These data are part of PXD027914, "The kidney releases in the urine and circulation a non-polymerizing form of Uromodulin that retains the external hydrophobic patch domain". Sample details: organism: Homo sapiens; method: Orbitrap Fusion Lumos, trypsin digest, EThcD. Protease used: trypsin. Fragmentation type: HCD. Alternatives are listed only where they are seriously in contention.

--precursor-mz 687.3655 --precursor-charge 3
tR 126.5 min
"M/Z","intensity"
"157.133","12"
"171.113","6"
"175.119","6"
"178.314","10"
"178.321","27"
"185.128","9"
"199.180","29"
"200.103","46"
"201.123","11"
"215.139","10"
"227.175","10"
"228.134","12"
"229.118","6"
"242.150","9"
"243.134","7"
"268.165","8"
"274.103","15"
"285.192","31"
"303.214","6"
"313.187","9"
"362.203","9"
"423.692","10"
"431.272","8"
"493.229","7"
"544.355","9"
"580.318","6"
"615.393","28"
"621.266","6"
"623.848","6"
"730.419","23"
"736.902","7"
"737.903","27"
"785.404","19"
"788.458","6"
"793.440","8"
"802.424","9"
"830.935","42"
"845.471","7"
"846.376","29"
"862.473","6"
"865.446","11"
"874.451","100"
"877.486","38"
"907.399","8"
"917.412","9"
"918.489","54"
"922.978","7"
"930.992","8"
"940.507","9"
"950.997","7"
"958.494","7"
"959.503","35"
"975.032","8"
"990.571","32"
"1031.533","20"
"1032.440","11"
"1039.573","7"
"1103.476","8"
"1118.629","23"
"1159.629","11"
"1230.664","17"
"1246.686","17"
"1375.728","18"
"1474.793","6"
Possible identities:
  AAGLSGEVEQQLFDALQRK (confidence 99%)
PTMs: none
Formula: C89H146N26O30
Theoretical neutral mass: 2059.0698 Da
Error: +2.4 ppm
Explained intensity: 57%
Bond coverage: 16 of 18
Neutral mass: 2059.075 Da
Order not shown by the fragments: R18-K19
Ions assigned:
int GL 171.113
b3 200.103
int LS 201.123
int EV 229.118
int QL 242.150
int SGE 274.103
a4 285.192
y2 303.214
b4 313.187
y3 431.272
y4 544.355
y5 615.393
y10²⁺ 623.848
y6 730.419
y12²⁺ 737.903
y13²⁺ 802.424
y14²⁺ 830.935
y15-H2O²⁺ 865.446
y15²⁺ 874.451
y7 877.486
y16²⁺ 930.992
y17-NH3²⁺ 950.997
y17²⁺ 959.503
y8 990.571
y9 1118.629
y10 1246.686
y11 1375.728
y12 1474.793
Probable second peptide in the scan: AITISVLQMADAPQDMEAR (3+), giving y1 175.119, b2 185.128, y5 621.266, y7 846.376, y8 917.412, y9 1032.440, y10 1103.476